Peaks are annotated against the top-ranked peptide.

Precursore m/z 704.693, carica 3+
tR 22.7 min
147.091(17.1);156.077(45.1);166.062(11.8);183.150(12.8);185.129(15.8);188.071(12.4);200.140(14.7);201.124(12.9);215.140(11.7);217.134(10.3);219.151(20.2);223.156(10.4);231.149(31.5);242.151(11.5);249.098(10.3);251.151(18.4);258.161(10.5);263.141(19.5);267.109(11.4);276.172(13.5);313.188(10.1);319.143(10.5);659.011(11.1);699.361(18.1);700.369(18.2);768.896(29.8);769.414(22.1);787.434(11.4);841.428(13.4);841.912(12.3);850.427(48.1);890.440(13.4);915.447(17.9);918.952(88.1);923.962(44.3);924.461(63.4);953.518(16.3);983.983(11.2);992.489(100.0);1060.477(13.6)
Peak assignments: {"156.08": "y1+", "768.90": "y13++", "890.44": "y15++", "918.95": "y16++", "992.49": "y17++", "276.17": "b2+", "267.11": "y2-H2O+", "983.98": "y17-NH3++", "258.16": "b2-H2O+", "319.14": "internal FGN"}
Peptide call: KFGNEAQAARDELQRIEH
Probability correct: 90%
Competing matches: nothing close
Molecular formula: C89H142N30O30
Protein match: Uncharacterized protein (NITMOv2_0954, A0A0K2G8V4)
Protein positions: 62-79
Species: Nitrospira moscoviensis
Cleavage: one end was not made by the enzyme
Stretches of unproven order: N4-E5, A6-E17

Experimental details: Species sampled: Nitrospira moscoviensis. The sample: strain: M-1; genome: NZ_CP011801.1; material: cells; medium: NOB mineral salts medium with nitrite; setting: membrane bioreactor, steady state; extract: membrane protein fraction (DDM solubilised). For digestion, chymotrypsin was used. Instrument for these spectra: Q Exactive.